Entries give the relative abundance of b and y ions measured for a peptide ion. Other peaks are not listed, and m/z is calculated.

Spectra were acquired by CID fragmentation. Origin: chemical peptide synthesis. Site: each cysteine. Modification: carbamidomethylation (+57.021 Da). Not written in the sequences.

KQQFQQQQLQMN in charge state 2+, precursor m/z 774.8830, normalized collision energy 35
257.161 (rel. 30) b2
264.101 (rel. 80) y2
385.219 (rel. 50) b3
392.160 (rel. 110) y3
458.735 (rel. 20) b7++
505.244 (rel. 80) y4
522.765 (rel. 30) b8++
532.288 (rel. 140) b4
579.307 (rel. 80) b9++
633.302 (rel. 110) y5
643.336 (rel. 420) b10++
660.346 (rel. 270) b5
708.856 (rel. 999) b11++
761.361 (rel. 120) y6
788.405 (rel. 150) b6
889.420 (rel. 120) y7
916.464 (rel. 220) b7
1017.478 (rel. 80) y8
1044.522 (rel. 260) b8
1157.606 (rel. 529) b9
1164.547 (rel. 70) y9
1285.665 (rel. 260) b10
1292.605 (rel. 40) y10
1420.664 (rel. 10) y11

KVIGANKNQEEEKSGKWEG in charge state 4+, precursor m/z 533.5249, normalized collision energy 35
228.171 (rel. 10) b2
332.158 (rel. 20) y6++
341.255 (rel. 20) b3
391.161 (rel. 20) y3
396.206 (rel. 40) y7++
404.551 (rel. 10) b11+++
460.727 (rel. 90) y8++
469.313 (rel. 40) b5
474.216 (rel. 40) y12+++
477.280 (rel. 30) b9++
490.263 (rel. 20) b13+++
516.914 (rel. 40) y13+++
519.256 (rel. 20) y4
525.249 (rel. 300) y9++
541.801 (rel. 10) b10++
554.929 (rel. 20) y14+++
576.278 (rel. 30) y5
578.608 (rel. 10) y15+++
580.979 (rel. 40) b16+++
583.356 (rel. 20) b6
589.770 (rel. 50) y10++
597.615 (rel. 210) y16+++
606.323 (rel. 50) b11++
635.310 (rel. 999) y17+++
643.006 (rel. 30) b17+++
653.799 (rel. 50) y11++
663.310 (rel. 160) y6
668.332 (rel. 879) y18+++
670.844 (rel. 40) b12++
686.020 (rel. 10) b18+++
711.451 (rel. 180) b7
734.891 (rel. 50) b13++
774.868 (rel. 20) y13++
791.405 (rel. 20) y7
831.890 (rel. 20) y14++
895.919 (rel. 90) y16++

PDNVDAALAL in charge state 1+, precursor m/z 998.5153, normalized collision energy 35
327.130 (rel. 40) b3
426.198 (rel. 170) b4
541.225 (rel. 300) b5
612.262 (rel. 80) b6
683.299 (rel. 220) b7
796.384 (rel. 999) b8
867.421 (rel. 70) b9

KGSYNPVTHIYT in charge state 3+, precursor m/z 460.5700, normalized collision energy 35
324.161 (rel. 154) b6++
373.695 (rel. 307) b7++
415.724 (rel. 154) y7++
436.219 (rel. 999) b4
549.291 (rel. 154) b10++
550.262 (rel. 307) b5
630.822 (rel. 768) b11++
634.320 (rel. 384) y5

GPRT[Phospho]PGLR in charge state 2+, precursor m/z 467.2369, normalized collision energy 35
175.119 (rel. 40) y1
288.203 (rel. 40) y2
311.183 (rel. 10) b3
390.200 (rel. 40) y6++
438.726 (rel. 30) y7++
442.277 (rel. 999) y4
492.197 (rel. 210) b4
623.291 (rel. 10) y5
646.271 (rel. 30) b6
759.355 (rel. 50) b7

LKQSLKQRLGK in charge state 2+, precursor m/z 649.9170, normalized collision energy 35
204.134 (rel. 43) y2
242.186 (rel. 130) b2
317.218 (rel. 87) y3
370.245 (rel. 304) b3
457.277 (rel. 261) b4
465.298 (rel. 130) y8++
473.319 (rel. 478) y4
491.811 (rel. 130) b8++
529.327 (rel. 956) y9++
548.353 (rel. 304) b9++
570.361 (rel. 217) b5
576.864 (rel. 565) b10++
593.375 (rel. 348) y10++
601.378 (rel. 825) y5
698.456 (rel. 174) b6
729.473 (rel. 521) y6
826.515 (rel. 130) b7
842.557 (rel. 174) y7
929.589 (rel. 999) y8
982.616 (rel. 87) b8
1057.648 (rel. 391) y9
1095.700 (rel. 87) b9

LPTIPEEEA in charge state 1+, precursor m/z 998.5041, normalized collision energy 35
312.192 (rel. 20) b3
348.140 (rel. 10) y3
425.276 (rel. 30) b4
574.235 (rel. 999) y5
651.371 (rel. 30) b6
687.320 (rel. 80) y6
780.414 (rel. 110) b7
788.367 (rel. 20) y7
885.420 (rel. 50) y8
909.456 (rel. 140) b8